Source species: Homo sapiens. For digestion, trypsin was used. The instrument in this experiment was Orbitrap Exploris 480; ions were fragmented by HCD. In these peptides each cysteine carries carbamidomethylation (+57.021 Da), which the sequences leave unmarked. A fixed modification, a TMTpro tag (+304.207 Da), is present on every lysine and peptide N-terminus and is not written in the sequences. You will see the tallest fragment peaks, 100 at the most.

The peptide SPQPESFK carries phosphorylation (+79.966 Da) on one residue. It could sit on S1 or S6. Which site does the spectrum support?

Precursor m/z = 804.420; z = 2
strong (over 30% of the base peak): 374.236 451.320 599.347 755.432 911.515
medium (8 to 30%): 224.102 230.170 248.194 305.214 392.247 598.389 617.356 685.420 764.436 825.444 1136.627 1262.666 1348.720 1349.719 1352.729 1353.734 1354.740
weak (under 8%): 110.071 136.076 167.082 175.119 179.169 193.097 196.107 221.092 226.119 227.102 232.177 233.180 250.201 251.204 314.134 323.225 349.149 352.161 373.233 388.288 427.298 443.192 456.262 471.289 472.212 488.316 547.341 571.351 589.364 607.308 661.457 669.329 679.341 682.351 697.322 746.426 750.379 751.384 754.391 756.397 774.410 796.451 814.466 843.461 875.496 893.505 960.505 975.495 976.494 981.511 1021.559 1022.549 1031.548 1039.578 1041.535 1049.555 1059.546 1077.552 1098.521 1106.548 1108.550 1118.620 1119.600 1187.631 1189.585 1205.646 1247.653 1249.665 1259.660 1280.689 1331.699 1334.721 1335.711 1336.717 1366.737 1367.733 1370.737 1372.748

Localized to S1: S(ph)PQPESFK. y3 at 685.420, y5 at 911.515 and y7 at 1136.627: consistent with S1, not with S6.

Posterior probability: 0.99
Matched peaks: 226.119 (int PQ) | 227.102 (int PE) | 305.214 (cleaved tag) | 314.134 (int PES) | 451.320 (y1) | 456.262 (y5²⁺) | 471.289 (b2-H3PO4) | 472.212 (b1) | 598.389 (y2) | 599.347 (b3-H3PO4) | 669.329 (a3) | 685.420 (y3) | 697.322 (b3) | 755.432 (prec-H3PO4²⁺) | 796.451 (y4-H2O) | 814.466 (y4) | 825.444 (b5-H3PO4) | 893.505 (y5-H2O) | 911.515 (y5) | 1021.559 (y6-H2O) | 1022.549 (y6-NH3) | 1039.578 (y6) | 1059.546 (b7-H3PO4) | 1118.620 (y7-H2O) | 1119.600 (y7-NH3) | 1136.627 (y7)